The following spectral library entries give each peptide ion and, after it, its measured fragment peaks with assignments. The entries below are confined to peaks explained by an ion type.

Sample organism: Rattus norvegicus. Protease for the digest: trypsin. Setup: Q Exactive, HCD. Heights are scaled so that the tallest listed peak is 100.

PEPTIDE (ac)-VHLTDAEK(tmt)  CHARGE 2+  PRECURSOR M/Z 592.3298
110.0715: 68 "immonium H"
114.0915: 31 "a1+"
230.1699: 61 "whole tag"
251.1499: 61 "a2+"
261.1342: 85 "b2-H2O+"
279.1448: 75 "b2+"
374.2180: 10 "b3-H2O+"
376.2752: 54 "y1+"
392.2289: 8 "b3+"
487.3066: 3 "y2-H2O+"
505.3176: 25 "y2+"
512.7846: 6 "y7-H2O++"
521.7899: 8 "y7++"
576.3549: 76 "y3+"
590.2923: 4 "b5-H2O+"
691.3821: 32 "y4+"
774.4188: 8 "y5-H2O+"
792.4289: 98 "y5+"
887.5022: 16 "y6-H2O+"
905.5124: 100 "y6+"
Confidence: 99%